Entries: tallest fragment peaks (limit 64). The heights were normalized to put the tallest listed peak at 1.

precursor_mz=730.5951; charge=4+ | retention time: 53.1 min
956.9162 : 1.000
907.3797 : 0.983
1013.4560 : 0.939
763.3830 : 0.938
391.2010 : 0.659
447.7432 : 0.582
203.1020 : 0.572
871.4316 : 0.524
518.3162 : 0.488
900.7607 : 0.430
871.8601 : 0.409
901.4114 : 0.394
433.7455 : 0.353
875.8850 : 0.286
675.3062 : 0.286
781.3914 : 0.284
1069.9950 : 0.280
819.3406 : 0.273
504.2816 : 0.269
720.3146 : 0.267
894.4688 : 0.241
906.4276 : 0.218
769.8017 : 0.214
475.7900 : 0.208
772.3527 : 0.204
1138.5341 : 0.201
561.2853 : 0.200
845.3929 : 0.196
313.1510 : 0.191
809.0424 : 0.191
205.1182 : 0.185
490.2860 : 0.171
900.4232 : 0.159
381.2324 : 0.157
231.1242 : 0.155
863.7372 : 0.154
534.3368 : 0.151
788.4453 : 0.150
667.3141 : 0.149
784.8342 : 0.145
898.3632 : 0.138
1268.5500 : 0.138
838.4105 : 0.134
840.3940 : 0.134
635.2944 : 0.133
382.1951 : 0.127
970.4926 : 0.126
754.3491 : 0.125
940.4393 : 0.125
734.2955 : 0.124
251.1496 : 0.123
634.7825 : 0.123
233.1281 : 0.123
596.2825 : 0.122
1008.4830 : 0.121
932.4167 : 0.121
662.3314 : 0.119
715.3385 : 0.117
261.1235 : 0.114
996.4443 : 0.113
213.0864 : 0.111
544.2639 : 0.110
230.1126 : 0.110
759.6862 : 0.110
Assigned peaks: -
Leading candidate: not identified

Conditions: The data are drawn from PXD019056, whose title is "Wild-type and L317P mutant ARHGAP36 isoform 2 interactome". The sample derives from Mus musculus. Recorded for this sample: strain: NIH-3T3; material: fibroblast cells; treatment: retroviral transduction of ARHGAP36-LAP; time: 24 hours after transduction; medium: DMEM with 10% calf serum; extract: LAP tandem affinity purification (anti-GFP and S-protein beads), on-bead digest. Protease used: trypsin.